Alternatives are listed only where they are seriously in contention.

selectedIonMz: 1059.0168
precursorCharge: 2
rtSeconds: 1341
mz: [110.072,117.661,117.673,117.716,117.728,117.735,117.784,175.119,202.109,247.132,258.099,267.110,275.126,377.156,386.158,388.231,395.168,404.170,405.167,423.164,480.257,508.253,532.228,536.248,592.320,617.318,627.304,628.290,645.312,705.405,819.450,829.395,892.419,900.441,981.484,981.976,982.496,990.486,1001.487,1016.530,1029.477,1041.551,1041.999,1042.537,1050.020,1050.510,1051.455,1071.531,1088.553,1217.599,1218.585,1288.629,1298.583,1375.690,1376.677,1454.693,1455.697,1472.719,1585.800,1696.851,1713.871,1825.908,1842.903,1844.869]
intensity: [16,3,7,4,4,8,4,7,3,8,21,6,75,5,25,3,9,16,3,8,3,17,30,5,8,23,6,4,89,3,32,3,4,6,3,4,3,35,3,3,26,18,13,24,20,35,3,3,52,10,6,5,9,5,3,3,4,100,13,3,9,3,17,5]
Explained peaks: 175.119 y_1; 388.231 y_3; 592.320 y_5; 705.405 y_6; 819.450 y_7; 1088.553 y_10; 1217.599 y_11; 1288.629 y_12; 1472.719 y_14; 1585.800 y_15; 1713.871 y_16; 1842.903 y_17; 990.486 y_18^2; 275.126 b_2; 404.170 b_3; 532.228 b_4; 645.312 b_5; 829.395 b_7; 900.441 b_8; 1029.477 b_9; 1298.583 b_12; 1071.531 y_10-NH3; 1454.693 y_14-H2O; 1455.697 y_14-NH3; 981.484 y_18-H2O^2; 981.976 y_18-NH3^2; 386.158 b_3-H2O; 627.304 b_5-H2O; 628.290 b_5-NH3; 247.132 a_2; 617.318 a_5; 1001.487 a_9; 1050.510 precursor-NH3^2; 267.110 internal HE; 377.156 internal HEQ-H2O; 395.168 internal HEQ; 508.253 internal HEQL; 110.072 imm H
Interpretation: HHEQLPSAEPGDNIGFNVR (prob. 0.99)
Formula: C91H137N29O30; Calculated mass: 2116.0086 Da; Error: +4.9 ppm; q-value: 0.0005; Species: Methanococcus maripaludis; Precursor neutral mass: 2116.019 Da; Specificity: one end was not made by the enzyme; Residues whose order the peaks leave open: P6-S7, P10-D12, G15-F16, N17-V18

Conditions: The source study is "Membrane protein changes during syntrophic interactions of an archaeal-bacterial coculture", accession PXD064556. The study covers Nitratidesulfovibrio vulgaris str. Hildenborough and Methanococcus maripaludis S2. Conditions of this sample: treatment: monoculture; material: whole cells; medium: CCMA medium, anaerobic, 37 °C; time: stationary phase. Digested with trypsin. Mass spectrometer: Orbitrap Exploris 480. Fragmentation method: HCD.